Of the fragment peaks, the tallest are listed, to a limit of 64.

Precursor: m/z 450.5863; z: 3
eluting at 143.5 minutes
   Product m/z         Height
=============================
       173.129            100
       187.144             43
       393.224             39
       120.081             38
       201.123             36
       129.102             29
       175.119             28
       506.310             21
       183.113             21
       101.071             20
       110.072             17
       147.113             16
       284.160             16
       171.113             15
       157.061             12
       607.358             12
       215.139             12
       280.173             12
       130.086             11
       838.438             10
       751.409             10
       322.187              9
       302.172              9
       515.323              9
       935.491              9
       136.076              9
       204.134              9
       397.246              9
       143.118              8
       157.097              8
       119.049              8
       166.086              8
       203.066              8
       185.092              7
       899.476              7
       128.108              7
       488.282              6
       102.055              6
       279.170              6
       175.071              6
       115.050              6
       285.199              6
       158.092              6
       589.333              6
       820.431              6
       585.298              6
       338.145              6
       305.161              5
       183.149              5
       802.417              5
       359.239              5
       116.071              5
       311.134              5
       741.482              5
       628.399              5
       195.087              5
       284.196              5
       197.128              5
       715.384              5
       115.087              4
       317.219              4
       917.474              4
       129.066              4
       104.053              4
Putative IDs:
1. TVTIPSGSTLAFR (near certain)
Modifications: none
Chemical formula: C60H100N16O19
Calculated mass: 1348.7351 Da
Species: Homo sapiens
Measured neutral mass: 1348.737 Da
Assignments: 173.129 [a2], 187.144 [TI-CO internal], 393.224 [y3], 120.081 [Imm-F], 201.123 [b2], 175.119 [y1], 506.310 [y4], 183.113 [b2-H2O], 284.160 [b3-H2O], 607.358 [y5], 215.139 [TI internal], 838.438 [y8], 751.409 [y7], 322.187 [y2], 302.172 [b3], 935.491 [y9], 397.246 [b4-H2O], 157.097 [PS-CO internal], 185.092 [PS internal], 158.092 [y1-NH3], 820.431 [y8-H2O], 305.161 [y2-NH3], 197.128 [TI-H2O internal], 917.474 [y9-H2O]

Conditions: Derived from Homo sapiens. Sample conditions: material: cell line; strain: HEYA8. Digestion enzyme: trypsin. Fragmentation: HCD.